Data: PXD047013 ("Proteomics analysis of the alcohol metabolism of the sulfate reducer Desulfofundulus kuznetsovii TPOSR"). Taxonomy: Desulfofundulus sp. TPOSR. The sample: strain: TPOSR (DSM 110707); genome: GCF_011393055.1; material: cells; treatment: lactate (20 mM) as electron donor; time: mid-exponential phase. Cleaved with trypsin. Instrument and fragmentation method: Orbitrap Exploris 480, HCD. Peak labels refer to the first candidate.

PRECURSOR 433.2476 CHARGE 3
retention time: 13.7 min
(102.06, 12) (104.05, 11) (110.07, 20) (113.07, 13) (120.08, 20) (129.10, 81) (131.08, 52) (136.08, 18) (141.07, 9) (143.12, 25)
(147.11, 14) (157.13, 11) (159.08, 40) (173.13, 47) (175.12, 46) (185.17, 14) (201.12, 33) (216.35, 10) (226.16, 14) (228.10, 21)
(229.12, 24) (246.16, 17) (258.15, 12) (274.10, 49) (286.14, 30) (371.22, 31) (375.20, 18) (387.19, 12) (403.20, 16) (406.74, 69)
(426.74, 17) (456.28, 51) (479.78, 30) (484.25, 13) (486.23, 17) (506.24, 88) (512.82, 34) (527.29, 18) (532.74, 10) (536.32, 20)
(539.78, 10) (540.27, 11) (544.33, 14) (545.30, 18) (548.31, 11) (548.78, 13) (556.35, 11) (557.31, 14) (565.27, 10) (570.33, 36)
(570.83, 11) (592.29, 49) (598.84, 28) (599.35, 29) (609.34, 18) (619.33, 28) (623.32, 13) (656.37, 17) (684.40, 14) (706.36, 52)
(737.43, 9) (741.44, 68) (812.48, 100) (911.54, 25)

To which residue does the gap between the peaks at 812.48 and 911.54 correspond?
That is a gap of 99.06, so it matches valine (V) (residue mass 99.07).

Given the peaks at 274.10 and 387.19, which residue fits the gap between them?
The difference is 113.09, which corresponds to leucine or isoleucine (L/I), residue mass 113.08.

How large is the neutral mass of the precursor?
Subtract 1.00728 from the m/z and multiply the result by 3: 1296.721 Da.

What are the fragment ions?
y1 +K	147.11
y7	741.44
y7++	371.22
y8 +A	812.48
y8++	406.74
y9 +V	911.54
y9++	456.28
y10++ +L	512.82
y11++ +D	570.33
y12++ +G	598.84
b2 +TG	159.08
b3 +D	274.10
b4 +L	387.19
y1-H2O	129.10
y2-H2O	226.16
b2-H2O	141.07
a2	131.08
internal GDL	286.14
y12++ M+1	599.35

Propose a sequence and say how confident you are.
TGDLVAGQVRGPK, 0.99

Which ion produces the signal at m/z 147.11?
m/z 147.11 is due to y1, that is, the last residue (K), charge 1+.

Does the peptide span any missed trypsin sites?
After R10; 1 in total.

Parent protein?
Transcription termination factor Rho (rho, A0A6N7IT40, Desulfofundulus thermobenzoicus), residues 91 to 103; it is shared, with other genes numbering 1.

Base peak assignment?
Identity of m/z 812.48: y8 - the last 8 residues (AGQVRGPK), charge 1+.